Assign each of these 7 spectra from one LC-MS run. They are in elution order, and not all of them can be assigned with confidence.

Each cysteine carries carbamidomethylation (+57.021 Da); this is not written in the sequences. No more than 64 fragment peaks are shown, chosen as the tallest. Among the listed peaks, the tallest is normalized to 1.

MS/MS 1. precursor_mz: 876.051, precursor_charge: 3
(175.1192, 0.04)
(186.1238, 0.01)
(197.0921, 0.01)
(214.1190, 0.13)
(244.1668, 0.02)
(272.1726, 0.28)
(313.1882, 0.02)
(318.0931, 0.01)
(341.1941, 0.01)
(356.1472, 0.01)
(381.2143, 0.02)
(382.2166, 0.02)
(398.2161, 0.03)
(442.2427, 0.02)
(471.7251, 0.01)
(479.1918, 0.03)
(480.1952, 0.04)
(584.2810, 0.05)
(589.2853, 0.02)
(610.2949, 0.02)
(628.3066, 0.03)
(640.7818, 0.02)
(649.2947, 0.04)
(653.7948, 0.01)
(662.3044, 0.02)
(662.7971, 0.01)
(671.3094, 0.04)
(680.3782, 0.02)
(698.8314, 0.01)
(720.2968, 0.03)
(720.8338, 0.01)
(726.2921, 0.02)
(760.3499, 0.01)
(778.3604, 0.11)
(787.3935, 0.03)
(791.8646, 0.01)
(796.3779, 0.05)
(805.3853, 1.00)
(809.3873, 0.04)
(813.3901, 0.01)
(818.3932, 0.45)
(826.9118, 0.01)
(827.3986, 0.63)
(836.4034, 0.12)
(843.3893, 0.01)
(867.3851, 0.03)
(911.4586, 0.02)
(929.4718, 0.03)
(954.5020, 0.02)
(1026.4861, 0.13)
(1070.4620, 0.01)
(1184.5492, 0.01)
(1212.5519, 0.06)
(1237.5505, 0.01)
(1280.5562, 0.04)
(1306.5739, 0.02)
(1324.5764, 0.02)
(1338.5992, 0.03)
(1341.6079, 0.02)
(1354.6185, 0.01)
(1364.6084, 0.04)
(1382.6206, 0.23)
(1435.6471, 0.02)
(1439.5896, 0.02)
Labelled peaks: -
Suggested sequence: no peptide assigned

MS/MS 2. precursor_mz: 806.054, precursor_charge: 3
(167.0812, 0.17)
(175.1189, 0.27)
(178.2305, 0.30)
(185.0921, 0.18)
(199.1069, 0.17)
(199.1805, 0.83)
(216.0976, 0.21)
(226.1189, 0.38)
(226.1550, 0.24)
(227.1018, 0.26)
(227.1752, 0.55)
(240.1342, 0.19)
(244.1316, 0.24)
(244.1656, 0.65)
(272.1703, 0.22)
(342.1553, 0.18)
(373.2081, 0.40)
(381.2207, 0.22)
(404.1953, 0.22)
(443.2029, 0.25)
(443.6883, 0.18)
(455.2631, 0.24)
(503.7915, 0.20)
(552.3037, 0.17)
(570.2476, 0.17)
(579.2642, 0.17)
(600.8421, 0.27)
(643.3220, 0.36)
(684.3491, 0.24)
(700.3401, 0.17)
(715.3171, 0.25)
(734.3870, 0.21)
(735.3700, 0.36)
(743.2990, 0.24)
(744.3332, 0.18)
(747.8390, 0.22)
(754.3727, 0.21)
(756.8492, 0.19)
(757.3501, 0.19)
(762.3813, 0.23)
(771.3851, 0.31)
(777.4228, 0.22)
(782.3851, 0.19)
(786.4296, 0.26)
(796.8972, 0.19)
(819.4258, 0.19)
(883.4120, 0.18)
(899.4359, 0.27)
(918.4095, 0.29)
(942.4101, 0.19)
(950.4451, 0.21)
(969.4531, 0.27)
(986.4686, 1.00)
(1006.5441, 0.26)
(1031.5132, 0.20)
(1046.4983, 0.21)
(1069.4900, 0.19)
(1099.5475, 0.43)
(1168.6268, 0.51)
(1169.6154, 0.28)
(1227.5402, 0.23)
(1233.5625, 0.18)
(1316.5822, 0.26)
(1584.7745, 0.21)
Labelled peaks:
| m/z | ion |
|---|---|
| 244.1656 | y2 +PK |
| 381.2207 | y3 +H |
| 643.3220 | y5 +DF |
| 771.3851 | y6 +Q |
| 899.4359 | y7 +Q |
| 986.4686 | y8 +S |
| 1099.5475 | y9 +I |
| 227.1752 | b2 +II |
| 1316.5822 | b13 |
| 226.1550 | y2-H2O |
| 969.4531 | y8-NH3 |
| 734.3870 | b7-H2O |
| 735.3700 | b7-NH3 |
| 1227.5402 | b12-H2O |
| 199.1805 | a2 |
Suggested sequence: IIVN[Deamidated]SHSPASS[Phospho]AAISQQDFHPK via the M+1 peak - fairly confident
Monoisotopic mass: 2414.1268 Da; Source protein: Ubiquitin carboxyl-terminal hydrolase 24 (Usp24, B1AY13)

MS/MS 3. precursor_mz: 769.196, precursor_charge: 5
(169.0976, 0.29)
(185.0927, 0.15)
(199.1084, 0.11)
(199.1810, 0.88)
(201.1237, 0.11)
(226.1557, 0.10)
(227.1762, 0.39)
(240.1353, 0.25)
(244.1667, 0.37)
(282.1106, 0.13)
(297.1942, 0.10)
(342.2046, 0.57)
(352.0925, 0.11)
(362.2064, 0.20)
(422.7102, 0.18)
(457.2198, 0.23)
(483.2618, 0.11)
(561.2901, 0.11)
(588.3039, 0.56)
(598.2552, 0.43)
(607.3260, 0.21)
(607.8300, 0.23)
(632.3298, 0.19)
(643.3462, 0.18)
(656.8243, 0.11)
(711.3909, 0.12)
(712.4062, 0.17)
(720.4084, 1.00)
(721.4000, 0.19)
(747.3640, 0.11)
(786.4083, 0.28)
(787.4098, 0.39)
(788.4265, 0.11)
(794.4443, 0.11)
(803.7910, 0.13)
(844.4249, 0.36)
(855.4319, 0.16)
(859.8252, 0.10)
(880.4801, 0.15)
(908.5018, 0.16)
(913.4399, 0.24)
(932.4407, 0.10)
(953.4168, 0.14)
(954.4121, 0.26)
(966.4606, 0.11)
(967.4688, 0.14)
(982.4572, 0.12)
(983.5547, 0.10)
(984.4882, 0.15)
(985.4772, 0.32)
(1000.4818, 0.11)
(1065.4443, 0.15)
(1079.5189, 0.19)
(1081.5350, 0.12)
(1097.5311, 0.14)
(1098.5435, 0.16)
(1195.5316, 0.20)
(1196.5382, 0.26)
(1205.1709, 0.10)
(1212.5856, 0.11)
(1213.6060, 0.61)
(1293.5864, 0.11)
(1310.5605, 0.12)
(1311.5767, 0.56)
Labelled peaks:
| m/z | ion |
|---|---|
| 244.1667 | y2 +PK |
| 561.2901 | y5 +TSE |
| 632.3298 | y6 +A |
| 747.3640 | y7 +D |
| 844.4249 | y8 +P |
| 422.7102 | y8++ |
| 598.2552 | y11++ +PSS[Phospho] |
| 712.4062 | b7 |
| 226.1557 | y2-H2O |
| 913.4399 | y9-H3PO4 |
| 457.2198 | y9-H3PO4++ |
| 1000.4818 | y10-H3PO4 |
| 1097.5311 | y11-H3PO4 |
| 1098.5435 | y11-H3PO4 M+1 |
Suggested sequence: KTPAKADPVLLNNHSNLKPAPTVPAAPSS[Phospho]PDATSEPK via the M+1 peak - tentative

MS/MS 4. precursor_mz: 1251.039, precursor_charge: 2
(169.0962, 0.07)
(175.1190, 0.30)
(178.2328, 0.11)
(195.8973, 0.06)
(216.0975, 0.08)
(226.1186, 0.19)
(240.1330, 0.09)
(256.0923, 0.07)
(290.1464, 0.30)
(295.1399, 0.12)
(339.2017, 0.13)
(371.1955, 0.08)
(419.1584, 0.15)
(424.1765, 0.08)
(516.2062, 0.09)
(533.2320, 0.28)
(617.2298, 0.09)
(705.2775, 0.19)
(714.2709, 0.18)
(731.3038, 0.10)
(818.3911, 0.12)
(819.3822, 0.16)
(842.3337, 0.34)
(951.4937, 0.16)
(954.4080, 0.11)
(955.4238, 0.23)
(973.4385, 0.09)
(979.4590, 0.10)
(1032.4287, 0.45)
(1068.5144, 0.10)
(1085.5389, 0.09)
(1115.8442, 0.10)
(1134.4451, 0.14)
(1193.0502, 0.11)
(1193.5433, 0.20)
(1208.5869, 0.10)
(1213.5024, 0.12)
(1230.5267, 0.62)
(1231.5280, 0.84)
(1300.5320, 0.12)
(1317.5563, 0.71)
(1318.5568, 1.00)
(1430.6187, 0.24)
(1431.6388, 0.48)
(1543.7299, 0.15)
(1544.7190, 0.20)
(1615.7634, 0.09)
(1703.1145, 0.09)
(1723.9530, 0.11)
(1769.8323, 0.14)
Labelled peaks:
| m/z | ion |
|---|---|
| 175.1190 | y1 +R |
| 290.1464 | y2 +D |
| 533.2320 | y4 +QD |
| 705.2775 | y6 +GD |
| 1032.4287 | y9 +PTE |
| 1230.5267 | y11 +PT |
| 1317.5563 | y12 +S |
| 1543.7299 | y14 +LL |
| 216.0975 | b2 +QS |
| 516.2062 | y4-NH3 |
| 1213.5024 | y11-NH3 |
| 1300.5320 | y12-NH3 |
| 419.1584 | b4-NH3 |
| 731.3038 | b7-H3PO4 |
| 1085.5389 | b10-H3PO4 |
| 339.2017 | internal-PQL |
| 1231.5280 | y11 M+1 |
| 1318.5568 | y12 M+1 |
Suggested sequence: QSYGES[Phospho]PQLLSPTPTEGDQDDR via the M+1 peak - confident
Monoisotopic mass: 2499.0439 Da

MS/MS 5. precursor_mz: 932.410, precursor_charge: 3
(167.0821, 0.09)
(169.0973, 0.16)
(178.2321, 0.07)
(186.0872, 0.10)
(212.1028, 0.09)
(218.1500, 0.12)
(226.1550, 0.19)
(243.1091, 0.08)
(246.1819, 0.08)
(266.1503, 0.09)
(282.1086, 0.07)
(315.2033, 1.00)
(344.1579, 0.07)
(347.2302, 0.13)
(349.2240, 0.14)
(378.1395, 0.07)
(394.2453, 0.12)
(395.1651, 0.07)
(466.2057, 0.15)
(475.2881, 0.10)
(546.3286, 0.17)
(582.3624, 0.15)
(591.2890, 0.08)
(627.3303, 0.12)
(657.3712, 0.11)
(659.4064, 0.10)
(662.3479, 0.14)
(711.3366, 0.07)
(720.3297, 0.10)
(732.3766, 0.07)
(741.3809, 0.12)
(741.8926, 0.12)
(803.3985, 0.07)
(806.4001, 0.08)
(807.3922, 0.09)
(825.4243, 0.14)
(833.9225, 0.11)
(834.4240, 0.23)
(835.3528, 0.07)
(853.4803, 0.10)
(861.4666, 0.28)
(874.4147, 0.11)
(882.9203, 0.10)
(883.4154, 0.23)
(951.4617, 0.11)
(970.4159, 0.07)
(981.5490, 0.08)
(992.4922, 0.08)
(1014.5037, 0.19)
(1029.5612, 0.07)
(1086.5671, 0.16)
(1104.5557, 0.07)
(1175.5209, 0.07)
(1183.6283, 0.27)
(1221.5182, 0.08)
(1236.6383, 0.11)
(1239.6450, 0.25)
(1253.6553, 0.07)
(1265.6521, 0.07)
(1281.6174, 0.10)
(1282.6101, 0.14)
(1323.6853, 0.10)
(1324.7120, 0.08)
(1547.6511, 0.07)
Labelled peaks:
| m/z | ion |
|---|---|
| 218.1500 | y2 +AK |
| 315.2033 | y3 +P |
| 582.3624 | y6 +PAV |
| 226.1550 | b2 +KP |
| 394.2453 | b4 +PA |
| 951.4617 | b9 |
| 1236.6383 | y12-H3PO4 |
| 657.3712 | b7-H3PO4 |
| 981.5490 | b10-H3PO4 |
| 266.1503 | internal-PPA |
| 344.1579 | internal-QSQ |
Suggested sequence: KPPAPPS[Phospho]PVQSQS[Phospho]PSTNWS[Phospho]PAVPAK - doubtful; alternatively KPPAPPS[Phospho]PVQS[Phospho]QS[Phospho]PSTNWSPAVPAK - doubtful; alternatively KPPAPPS[Phospho]PVQS[Phospho]QSPSTNWS[Phospho]PAVPAK - doubtful; alternatively KPPAPPS[Phospho]PVQSQS[Phospho]PS[Phospho]TNWSPAVPAK - doubtful
These differ only in where the modification sits.

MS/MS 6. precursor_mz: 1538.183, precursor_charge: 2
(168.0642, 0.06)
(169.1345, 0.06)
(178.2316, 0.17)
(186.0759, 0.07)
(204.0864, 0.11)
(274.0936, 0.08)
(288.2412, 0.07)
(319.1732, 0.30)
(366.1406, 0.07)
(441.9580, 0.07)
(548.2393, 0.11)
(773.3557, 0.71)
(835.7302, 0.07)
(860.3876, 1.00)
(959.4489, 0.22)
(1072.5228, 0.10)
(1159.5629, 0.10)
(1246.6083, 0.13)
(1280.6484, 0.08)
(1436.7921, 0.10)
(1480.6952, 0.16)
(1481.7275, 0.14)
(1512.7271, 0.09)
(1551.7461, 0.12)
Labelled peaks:
| m/z | ion |
|---|---|
| 319.1732 | y3 +GSR |
| 548.2393 | y6 +GGD |
| 773.3557 | y8 +PQ |
| 860.3876 | y9 +S |
| 959.4489 | y10 +V |
| 1072.5228 | y11 +L |
| 1159.5629 | y12 +S |
| 1246.6083 | y13 +S |
| 1480.6952 | y15 +SF |
| 1551.7461 | y16 +A |
Suggested sequence: IYIDS[Phospho]PTNTS[Phospho]ISAASFSSLVSPQGGDGSR via the M+1 peak - doubtful; alternatively IYIDS[Phospho]PTNTSIS[Phospho]AASFSSLVSPQGGDGSR via the M+1 peak - doubtful; alternatively IYIDS[Phospho]PTNT[Phospho]SISAASFSSLVSPQGGDGSR via the M+1 peak - doubtful; alternatively IYIDS[Phospho]PT[Phospho]NTSISAASFSSLVSPQGGDGSR via the M+1 peak - doubtful
These differ only in where the modification sits.

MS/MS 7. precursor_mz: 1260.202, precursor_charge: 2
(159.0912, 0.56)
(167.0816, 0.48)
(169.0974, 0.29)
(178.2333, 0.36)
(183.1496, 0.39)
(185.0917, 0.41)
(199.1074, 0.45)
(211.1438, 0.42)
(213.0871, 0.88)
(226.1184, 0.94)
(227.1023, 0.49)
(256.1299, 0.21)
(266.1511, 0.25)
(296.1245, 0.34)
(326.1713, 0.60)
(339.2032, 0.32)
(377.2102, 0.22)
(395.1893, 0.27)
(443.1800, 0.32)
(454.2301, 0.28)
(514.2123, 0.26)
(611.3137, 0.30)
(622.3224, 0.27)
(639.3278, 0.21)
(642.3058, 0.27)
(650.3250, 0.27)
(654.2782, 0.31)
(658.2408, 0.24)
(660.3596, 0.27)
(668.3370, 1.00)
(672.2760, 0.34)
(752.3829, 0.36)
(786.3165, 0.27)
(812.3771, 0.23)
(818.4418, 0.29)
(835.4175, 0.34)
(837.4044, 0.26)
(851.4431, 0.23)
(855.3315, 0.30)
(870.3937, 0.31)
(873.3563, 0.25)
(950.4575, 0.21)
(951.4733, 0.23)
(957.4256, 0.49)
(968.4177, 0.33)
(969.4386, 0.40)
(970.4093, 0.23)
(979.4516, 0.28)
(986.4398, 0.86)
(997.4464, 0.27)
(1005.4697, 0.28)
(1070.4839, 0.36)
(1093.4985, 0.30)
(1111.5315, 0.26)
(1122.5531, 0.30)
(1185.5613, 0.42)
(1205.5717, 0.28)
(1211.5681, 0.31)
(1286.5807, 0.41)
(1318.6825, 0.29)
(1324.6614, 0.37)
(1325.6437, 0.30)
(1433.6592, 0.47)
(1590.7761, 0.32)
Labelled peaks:
| m/z | ion |
|---|---|
| 226.1184 | b2 +QP |
| 454.2301 | b4 +EV |
Suggested sequence: QPEVS[Phospho]GFTALVKPIRNIITAKR via the M+1 peak - doubtful; alternatively QPEVSGFTALVKPIRNIIT[Phospho]AKR via the M+1 peak - doubtful; alternatively QPEVSGFT[Phospho]ALVKPIRNIITAKR via the M+1 peak - doubtful
These differ only in where the modification sits.

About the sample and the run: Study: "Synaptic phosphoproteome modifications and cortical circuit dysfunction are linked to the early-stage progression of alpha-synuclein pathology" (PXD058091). This one is from Mus musculus. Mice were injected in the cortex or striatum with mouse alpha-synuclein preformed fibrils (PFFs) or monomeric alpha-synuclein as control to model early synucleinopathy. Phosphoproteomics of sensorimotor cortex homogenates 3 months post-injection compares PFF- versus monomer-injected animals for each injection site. Recorded for this sample: strain: C57; material: sensorimotor cortex homogenate; treatment: monomeric alpha-synuclein (control); time: 3 months post-injection; extract: phosphopeptide enrichment (PolyMAC). Proteins were digested with trypsin. The measurements used Orbitrap Fusion Lumos as the mass spectrometer and HCD for fragmentation.